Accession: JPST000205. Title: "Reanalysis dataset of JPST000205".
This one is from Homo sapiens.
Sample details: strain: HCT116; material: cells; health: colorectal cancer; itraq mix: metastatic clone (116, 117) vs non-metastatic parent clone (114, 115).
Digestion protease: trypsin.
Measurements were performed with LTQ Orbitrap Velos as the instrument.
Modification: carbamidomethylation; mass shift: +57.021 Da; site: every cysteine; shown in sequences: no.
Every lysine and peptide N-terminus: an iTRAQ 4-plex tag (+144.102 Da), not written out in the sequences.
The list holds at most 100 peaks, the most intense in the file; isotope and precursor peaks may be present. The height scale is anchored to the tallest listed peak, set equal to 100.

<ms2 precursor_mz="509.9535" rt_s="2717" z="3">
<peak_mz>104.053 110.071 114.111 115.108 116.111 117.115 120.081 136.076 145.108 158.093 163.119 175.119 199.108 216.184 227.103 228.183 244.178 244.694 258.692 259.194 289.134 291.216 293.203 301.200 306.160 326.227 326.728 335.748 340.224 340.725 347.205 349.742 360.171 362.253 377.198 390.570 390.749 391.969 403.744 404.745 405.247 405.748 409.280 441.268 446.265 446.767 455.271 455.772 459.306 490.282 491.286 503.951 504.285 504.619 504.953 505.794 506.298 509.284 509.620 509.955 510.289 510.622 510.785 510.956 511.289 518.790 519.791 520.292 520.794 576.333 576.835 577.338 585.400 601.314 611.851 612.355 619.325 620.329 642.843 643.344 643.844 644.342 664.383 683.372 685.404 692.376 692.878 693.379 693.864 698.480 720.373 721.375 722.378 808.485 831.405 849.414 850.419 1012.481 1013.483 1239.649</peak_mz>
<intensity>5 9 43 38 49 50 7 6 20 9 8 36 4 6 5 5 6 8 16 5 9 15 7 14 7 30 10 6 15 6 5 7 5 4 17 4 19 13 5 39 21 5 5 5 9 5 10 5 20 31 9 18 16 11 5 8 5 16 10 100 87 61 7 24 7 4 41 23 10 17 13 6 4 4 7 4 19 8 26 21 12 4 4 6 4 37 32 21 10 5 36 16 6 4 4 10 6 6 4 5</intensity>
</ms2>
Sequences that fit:
1. VKYETELAMR (very strong)
Molecular formula: C62[13C]6H114N16[15N]2O19S
Theoretical neutral mass: 1526.8370 Da
Precursor error: +1.1 ppm
Matched intensity: 73%
Bond coverage: 9 of 9
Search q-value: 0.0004
Protein: Keratin, type I cytoskeletal 18 (KRT18, P05783)
Protein's organism: Homo sapiens
Observed mass: 1526.839 Da
Stretches of unproven order: none
Peak identities: imm(M) 104.053; tag reporter 114.111; tag reporter 115.108; tag reporter 116.111; tag reporter 117.115; imm(Y) 136.076; intact tag 145.108; y1-NH3 158.093; y1 175.119; a1 216.184; b1 244.178; b2 2+ 258.692; b2 2+ isotope 259.194; y2-NH3 289.134; y2 306.160; b3 2+ 340.224; b3 2+ isotope 340.725; y3-NH3 360.171; y3 377.198; b4 2+ 404.745; b4 2+ isotope 405.247; b4 2+ 2nd isotope 405.748; b5-H2O 2+ 446.265; b5-H2O 2+ isotope 446.767; b5 2+ 455.271; b5 2+ isotope 455.772; y4 490.282; y4 isotope 491.286; precursor-H2O 3+ 503.951; precursor-H2O 3+ isotope 504.285; precursor-H2O 3+ 2nd isotope 504.619; precursor-H2O 3+ 3rd isotope 504.953; precursor 3+ 509.955; precursor 3+ isotope 510.289; precursor 3+ 2nd isotope 510.622; precursor 3+ 3rd isotope 510.956; b6 2+ 519.791; b6 2+ isotope 520.292; b6 2+ 2nd isotope 520.794; b7 2+ 576.333; b7 2+ isotope 576.835; b7 2+ 2nd isotope 577.338; y5-H2O 601.314; b8 2+ 611.851; b8 2+ isotope 612.355; y5 619.325; y5 isotope 620.329; y9 2+ 642.843; y9 2+ isotope 643.344; y9 2+ 2nd isotope 643.844; y9 2+ 3rd isotope 644.342; y6 720.373; y6 isotope 721.375; y6 2nd isotope 722.378; b4 808.485; y7-H2O 831.405; y7 849.414; y7 isotope 850.419; y8 1012.481; y8 isotope 1013.483